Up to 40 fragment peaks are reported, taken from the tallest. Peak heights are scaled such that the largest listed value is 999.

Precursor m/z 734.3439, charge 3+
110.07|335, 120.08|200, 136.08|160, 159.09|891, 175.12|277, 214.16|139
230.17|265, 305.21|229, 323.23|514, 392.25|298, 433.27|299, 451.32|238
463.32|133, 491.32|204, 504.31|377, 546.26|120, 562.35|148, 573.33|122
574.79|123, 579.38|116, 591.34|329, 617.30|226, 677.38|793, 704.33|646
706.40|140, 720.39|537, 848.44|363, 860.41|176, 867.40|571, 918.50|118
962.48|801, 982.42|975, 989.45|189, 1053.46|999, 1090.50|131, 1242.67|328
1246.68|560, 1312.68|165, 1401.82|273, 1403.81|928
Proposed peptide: (tmtpro)-QASEQNWAN(deam)YSAEQNR
Posterior probability: 0.99
Molecular formula: C86[13C]7H138N26[15N]2O34; Backbone bonds with an ion: 13 of 15; Source protein: Gap junction alpha-1 protein (Gja1, P08050); Protein's organism: Rattus norvegicus
Labelled peaks:
175.12 y1 +R
546.26 y4 +EQN
617.30 y5 +A
704.33 y6 +S
867.40 y7 +Y
982.42 y8 +N(deam)
1053.46 y9 +A
433.27 b1 +(tmtpro)-Q
504.31 b2 +A
591.34 b3 +S
720.39 b4 +E
848.44 b5 +Q
962.48 b6 +N
573.33 b3-H2O
136.08 immonium Y
159.09 immonium W
305.21 tag ion

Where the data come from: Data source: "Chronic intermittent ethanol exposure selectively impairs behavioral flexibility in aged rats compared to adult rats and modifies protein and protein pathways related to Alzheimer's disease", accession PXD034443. Material from Rattus norvegicus was analysed. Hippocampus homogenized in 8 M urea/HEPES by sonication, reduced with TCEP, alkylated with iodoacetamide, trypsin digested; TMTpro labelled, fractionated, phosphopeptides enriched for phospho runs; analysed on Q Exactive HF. The protein sample was treated with trypsin for digestion. Analysis was carried out on Q Exactive HF.